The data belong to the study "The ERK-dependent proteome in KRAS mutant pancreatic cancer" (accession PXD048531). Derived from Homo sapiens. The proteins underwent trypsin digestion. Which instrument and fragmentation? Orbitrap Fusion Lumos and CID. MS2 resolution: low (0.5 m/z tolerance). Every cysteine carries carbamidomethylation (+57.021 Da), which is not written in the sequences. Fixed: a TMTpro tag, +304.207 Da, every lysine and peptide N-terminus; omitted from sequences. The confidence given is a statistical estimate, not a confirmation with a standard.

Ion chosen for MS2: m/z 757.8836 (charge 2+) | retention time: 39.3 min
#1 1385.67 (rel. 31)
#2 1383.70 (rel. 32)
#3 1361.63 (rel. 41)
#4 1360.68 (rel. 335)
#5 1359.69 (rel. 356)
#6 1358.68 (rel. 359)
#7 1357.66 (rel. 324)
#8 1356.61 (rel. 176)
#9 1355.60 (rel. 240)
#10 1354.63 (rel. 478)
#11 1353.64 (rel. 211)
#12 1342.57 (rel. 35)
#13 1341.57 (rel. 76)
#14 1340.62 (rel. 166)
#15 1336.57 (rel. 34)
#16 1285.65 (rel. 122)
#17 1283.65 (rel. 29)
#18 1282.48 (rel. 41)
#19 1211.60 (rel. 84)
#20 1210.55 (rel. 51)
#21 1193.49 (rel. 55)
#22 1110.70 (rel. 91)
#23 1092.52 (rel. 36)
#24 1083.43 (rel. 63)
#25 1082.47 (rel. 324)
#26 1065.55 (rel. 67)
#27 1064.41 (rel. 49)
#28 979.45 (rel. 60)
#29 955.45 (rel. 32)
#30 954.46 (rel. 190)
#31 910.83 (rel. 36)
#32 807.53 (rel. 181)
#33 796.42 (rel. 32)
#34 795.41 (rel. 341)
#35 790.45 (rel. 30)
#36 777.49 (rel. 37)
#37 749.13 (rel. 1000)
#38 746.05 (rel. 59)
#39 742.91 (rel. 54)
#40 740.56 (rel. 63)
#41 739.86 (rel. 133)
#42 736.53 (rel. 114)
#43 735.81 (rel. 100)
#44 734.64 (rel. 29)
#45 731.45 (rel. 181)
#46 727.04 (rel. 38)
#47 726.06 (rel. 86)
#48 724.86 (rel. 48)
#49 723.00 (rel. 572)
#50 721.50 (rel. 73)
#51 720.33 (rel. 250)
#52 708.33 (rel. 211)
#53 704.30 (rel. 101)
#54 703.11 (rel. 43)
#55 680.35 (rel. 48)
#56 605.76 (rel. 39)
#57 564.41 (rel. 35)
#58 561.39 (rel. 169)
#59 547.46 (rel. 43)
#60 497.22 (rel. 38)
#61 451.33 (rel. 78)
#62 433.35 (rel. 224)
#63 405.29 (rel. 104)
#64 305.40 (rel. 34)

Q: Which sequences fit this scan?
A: QQFSPSMTER
Match probability: 0.99
Next best: none

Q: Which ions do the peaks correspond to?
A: a1+ or y3+ = 405.29 | b1+ = 433.35 | b2+ = 561.39 | a3+ = 680.35 | b3+ = 708.33 | y6+ = 720.33 | y6+ M+1 = 721.50 | parent-H2O++ = 749.13 | b4-H2O+ = 777.49 | b4+ = 795.41 | b4+ M+1 = 796.42 | y7+ = 807.53 | y8+ = 954.46 | y8+ M+1 = 955.45 | b6+ = 979.45 | y9-H2O+ = 1064.41 | y9-NH3+ = 1065.55 | y9+ = 1082.47 | y9+ M+1 = 1083.43 | b7-H2O+ = 1092.52 | b7+ = 1110.70 | b8+ = 1211.60 | b9+ = 1340.62 | b9+ M+1 = 1341.57

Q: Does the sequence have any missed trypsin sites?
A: There are none.